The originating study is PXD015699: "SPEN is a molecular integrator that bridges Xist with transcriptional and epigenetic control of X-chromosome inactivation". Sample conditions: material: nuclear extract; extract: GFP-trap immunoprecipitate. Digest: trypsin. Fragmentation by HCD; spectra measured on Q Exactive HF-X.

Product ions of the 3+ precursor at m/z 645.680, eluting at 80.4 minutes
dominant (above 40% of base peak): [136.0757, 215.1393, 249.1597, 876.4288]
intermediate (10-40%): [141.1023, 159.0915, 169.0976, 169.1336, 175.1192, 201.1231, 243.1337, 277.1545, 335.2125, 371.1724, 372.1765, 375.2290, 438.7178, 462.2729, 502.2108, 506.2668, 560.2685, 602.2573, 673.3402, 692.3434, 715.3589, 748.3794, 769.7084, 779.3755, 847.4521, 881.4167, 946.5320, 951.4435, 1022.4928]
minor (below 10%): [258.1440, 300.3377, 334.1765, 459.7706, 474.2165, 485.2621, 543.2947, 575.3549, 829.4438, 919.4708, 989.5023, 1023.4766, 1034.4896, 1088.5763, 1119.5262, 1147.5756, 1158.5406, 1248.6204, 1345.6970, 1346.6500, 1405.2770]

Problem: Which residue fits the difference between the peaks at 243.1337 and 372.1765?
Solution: They sit 129.0428 apart, and that matches glutamate (E) (residue mass 129.0426).

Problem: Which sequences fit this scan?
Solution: LEELKSFVLPSWMVEK - very strong

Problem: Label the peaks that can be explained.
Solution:
imm(W)	159.0915
a2	215.1393
b2	243.1337
y2-H2O	258.1440
internal-SFV	334.1765
internal-PSW	371.1724
b3	372.1765
y3	375.2290
y7++	438.7178
internal-KSFV	462.2729
b4	485.2621
internal-PSWM	502.2108
y4	506.2668
y5	692.3434
y6	779.3755
b7-H2O	829.4438
b7	847.4521
y7	876.4288
b8	946.5320
y8	989.5023
y9	1088.5763